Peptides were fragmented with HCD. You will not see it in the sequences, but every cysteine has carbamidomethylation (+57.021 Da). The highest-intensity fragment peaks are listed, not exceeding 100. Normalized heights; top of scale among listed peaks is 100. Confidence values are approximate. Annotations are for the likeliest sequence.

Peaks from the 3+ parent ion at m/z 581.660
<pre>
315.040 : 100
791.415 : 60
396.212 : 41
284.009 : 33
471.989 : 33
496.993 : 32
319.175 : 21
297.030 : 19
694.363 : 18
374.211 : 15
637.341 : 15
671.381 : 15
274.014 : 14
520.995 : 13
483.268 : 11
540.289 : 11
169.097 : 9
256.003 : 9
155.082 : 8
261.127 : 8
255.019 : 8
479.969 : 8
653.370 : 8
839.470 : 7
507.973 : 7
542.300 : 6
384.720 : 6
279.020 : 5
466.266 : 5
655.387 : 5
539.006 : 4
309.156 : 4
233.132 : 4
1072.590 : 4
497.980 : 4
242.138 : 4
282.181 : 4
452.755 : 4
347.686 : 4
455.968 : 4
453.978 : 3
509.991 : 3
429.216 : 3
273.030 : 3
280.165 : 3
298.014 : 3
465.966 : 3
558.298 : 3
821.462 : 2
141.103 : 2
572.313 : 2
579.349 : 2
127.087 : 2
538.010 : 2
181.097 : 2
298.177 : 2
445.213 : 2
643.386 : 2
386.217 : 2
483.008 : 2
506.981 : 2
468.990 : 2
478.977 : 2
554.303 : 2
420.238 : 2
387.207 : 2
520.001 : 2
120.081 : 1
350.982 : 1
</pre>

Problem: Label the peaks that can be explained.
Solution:
386.217 → y4
483.268 → y5 +P
242.138 → y5++
540.289 → y6 +G
637.341 → y7 +P
319.175 → y7++
694.363 → y8 +G
347.686 → y8++
791.415 → y9 +P
396.212 → y9++
452.755 → y10++ +L
1072.590 → y12 +PA
261.127 → b2 +M[+15.9949]I
374.211 → b3 +L
572.313 → b5 +PT
671.381 → b6 +V
839.470 → b8 +PA
554.303 → b5-H2O
653.370 → b6-H2O
821.462 → b8-H2O
233.132 → a2
643.386 → a6
280.165 → int PTV-H2O
282.181 → int PAL
298.177 → int PTV
309.156 → int PGPG
466.266 → int PTVPA
579.349 → int PTVPAL

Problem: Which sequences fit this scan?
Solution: {"M[+15.9949]ILPTVPALPGPGPGPGR": "near certain, 99%"}

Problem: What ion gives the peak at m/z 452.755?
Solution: That peak, m/z 452.755, is y10++: the last 10 residues (LPGPGPGPGR), charge 2+.

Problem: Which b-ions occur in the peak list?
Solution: b2, b3, b5, b6 and b8.

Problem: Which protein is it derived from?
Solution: DNA-binding protein RFX5 (RFX5, P48382), residues 383 to 400.

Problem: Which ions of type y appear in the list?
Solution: y4, y5, y6, y7, y8, y9, y10 and y12.